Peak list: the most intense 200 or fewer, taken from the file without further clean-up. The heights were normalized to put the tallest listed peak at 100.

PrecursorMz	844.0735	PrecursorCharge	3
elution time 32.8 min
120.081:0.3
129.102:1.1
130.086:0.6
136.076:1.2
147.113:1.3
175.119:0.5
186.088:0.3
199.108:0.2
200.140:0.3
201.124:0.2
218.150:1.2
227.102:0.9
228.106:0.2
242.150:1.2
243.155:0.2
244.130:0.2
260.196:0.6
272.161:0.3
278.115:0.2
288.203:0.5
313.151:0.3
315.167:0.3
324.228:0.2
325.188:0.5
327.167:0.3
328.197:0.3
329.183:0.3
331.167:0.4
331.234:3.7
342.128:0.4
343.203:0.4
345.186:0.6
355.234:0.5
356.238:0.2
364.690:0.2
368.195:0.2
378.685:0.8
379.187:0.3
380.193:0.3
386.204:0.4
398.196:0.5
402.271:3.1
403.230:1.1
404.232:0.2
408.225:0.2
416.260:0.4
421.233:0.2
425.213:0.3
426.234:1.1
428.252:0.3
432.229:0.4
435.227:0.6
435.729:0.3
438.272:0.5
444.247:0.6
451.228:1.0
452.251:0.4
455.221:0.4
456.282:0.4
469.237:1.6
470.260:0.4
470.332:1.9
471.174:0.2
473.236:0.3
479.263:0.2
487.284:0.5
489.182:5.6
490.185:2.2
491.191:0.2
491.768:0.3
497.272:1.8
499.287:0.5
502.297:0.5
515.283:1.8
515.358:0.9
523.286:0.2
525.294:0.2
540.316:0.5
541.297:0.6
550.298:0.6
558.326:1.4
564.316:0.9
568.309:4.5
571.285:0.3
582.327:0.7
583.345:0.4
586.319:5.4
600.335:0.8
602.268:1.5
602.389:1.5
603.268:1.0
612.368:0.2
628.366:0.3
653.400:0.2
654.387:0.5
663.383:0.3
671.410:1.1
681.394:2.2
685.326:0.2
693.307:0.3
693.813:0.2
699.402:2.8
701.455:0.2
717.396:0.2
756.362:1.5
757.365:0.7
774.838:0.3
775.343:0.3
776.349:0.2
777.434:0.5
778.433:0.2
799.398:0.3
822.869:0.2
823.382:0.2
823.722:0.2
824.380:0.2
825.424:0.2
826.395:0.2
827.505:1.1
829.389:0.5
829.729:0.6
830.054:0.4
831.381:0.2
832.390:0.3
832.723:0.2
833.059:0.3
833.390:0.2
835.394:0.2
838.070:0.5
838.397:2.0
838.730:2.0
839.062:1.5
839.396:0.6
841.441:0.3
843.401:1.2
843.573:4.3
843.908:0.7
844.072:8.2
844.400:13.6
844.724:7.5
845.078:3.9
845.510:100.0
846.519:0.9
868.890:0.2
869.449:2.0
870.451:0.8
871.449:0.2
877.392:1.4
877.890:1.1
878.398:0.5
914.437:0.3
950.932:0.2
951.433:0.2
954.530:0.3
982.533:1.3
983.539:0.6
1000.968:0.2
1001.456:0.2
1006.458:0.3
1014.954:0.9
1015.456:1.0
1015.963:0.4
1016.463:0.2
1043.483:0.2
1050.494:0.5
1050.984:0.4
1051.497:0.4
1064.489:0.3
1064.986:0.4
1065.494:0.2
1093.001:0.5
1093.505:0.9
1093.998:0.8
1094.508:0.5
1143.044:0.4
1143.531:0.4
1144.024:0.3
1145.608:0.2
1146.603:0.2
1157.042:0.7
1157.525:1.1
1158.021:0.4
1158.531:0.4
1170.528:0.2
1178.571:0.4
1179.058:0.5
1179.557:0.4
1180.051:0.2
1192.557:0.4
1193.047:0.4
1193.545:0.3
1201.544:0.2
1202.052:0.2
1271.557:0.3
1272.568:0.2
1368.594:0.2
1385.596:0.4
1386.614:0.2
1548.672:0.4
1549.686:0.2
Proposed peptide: TSRPENAIIYNNNEDFQVGQAK plus a sodium ion in place of a proton (+21.982 Da), site not determined (confidence 90%)
Species: Homo sapiens
Ion assignments: {"120.081": "imm F", "129.102": "y1-18", "130.086": "y1-17", "136.076": "imm Y", "147.113": "y1", "200.140": "y2-18", "201.124": "y2-17", "218.150": "y2", "328.197": "y3-18", "329.183": "y3-17", "345.186": "b3", "378.685": "b7(2+)", "379.187": "b7(2+) isotope", "386.204": "y4-17", "403.230": "y4", "404.232": "y4 isotope", "425.213": "b4-17", "435.227": "b8(2+)", "435.729": "b8(2+) isotope", "491.768": "b9(2+)", "502.297": "y5", "571.285": "b5", "685.326": "b6", "693.307": "y12(2+)", "693.813": "y12(2+) isotope", "756.362": "b7", "757.365": "b7 isotope", "774.838": "y13(2+)", "775.343": "y13(2+) isotope", "777.434": "y7", "778.433": "y7 isotope", "822.869": "y14-17(2+)", "831.381": "y14(2+)", "838.070": "precursor-18(3+)", "838.397": "precursor-17(3+)", "838.730": "precursor-17(3+) isotope", "839.062": "precursor-17(3+) 2nd isotope", "839.396": "precursor-17(3+) 3rd isotope", "844.072": "precursor(3+)", "844.400": "precursor(3+) isotope", "869.449": "b8", "870.451": "b8 isotope", "871.449": "b8 2nd isotope", "877.392": "b15(2+)", "877.890": "b15(2+) isotope", "878.398": "b15(2+) 2nd isotope", "914.437": "y8", "950.932": "b16(2+)", "951.433": "b16(2+) isotope", "954.530": "a9", "982.533": "b9", "983.539": "b9 isotope", "1014.954": "b17(2+)", "1015.456": "b17(2+) isotope", "1015.963": "b17(2+) 2nd isotope", "1016.463": "b17(2+) 3rd isotope", "1043.483": "y9", "1064.489": "b18(2+)", "1064.986": "b18(2+) isotope", "1065.494": "b18(2+) 2nd isotope", "1093.001": "b19(2+)", "1093.505": "y19(2+)", "1093.998": "y19(2+) isotope", "1094.508": "y19(2+) 2nd isotope", "1157.525": "y10", "1158.531": "y10 isotope", "1192.557": "b21(2+)", "1271.557": "y11", "1272.568": "y11 isotope", "1368.594": "y12-17", "1385.596": "y12", "1548.672": "y13", "1549.686": "y13 isotope"}

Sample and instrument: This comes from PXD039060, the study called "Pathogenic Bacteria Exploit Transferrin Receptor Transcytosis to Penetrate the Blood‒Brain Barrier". This one is from Homo sapiens. Experimental condition: strain: HBMEC (human brain microvascular endothelial cells). Digestion of the proteins employed trypsin. Data were collected with HCD fragmentation on Q Exactive HF.